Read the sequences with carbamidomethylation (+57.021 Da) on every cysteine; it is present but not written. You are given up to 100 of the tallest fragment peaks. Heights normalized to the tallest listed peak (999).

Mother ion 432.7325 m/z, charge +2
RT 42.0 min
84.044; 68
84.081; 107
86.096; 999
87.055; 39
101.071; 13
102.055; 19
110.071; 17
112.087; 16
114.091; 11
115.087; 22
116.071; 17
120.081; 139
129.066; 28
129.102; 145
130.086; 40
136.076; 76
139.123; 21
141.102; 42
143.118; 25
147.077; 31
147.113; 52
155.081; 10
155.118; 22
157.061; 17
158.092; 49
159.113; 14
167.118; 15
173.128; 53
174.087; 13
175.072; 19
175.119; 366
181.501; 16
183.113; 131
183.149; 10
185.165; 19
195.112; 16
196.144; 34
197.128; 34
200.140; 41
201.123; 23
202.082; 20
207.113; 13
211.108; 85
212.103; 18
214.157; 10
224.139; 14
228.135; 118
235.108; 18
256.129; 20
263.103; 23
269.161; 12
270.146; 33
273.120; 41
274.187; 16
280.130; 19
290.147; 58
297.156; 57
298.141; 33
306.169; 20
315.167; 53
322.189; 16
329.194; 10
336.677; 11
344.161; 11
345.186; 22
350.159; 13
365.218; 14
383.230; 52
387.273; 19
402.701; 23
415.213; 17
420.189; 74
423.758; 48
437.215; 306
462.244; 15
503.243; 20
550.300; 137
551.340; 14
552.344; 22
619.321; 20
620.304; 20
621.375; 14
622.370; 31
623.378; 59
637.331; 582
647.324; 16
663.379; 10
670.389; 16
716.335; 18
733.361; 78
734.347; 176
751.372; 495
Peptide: INSLFDR (near certain, 99%)
Modifications: none
Chemical formula: C38H61N11O12
Cleavages seen: 6 of 6
Protein: Inactive shikimate kinase like 2 (KIW84_024015, A0A9D5BBV2)
Protein positions: 121-127
Matched peaks: immonium L/I at 86.096, immonium N at 87.055, immonium R-NH3 at 112.087, immonium F at 120.081, y1-NH3 at 158.092, internal-SL-CO at 173.128, internal-NS-CO at 174.087, y1 at 175.119, internal-SL-H2O at 183.113, a2 at 200.140, internal-SL at 201.123, internal-NS at 202.082, b2-NH3 at 211.108, b2 at 228.135, internal-FD-CO at 235.108, internal-FD at 263.103, y2-NH3 at 273.120, y2 at 290.147, b3-H2O at 297.156, b3-NH3 at 298.141, b3 at 315.167, y3-NH3 at 420.189, y3 at 437.215, y4 at 550.300, y5-H2O at 619.321, y5-NH3 at 620.304, y5 at 637.331, y6-H2O at 733.361, y6-NH3 at 734.347, y6 at 751.372

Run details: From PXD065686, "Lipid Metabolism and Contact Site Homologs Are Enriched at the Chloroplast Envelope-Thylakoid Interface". The biological source of the sample is Lathyrus oleraceus. Experimental condition: material: chloroplast membrane fraction; extract: sucrose gradient membrane fraction, in-gel tryptic digest. Proteins were proteolysed with trypsin. Measured on Orbitrap Eclipse.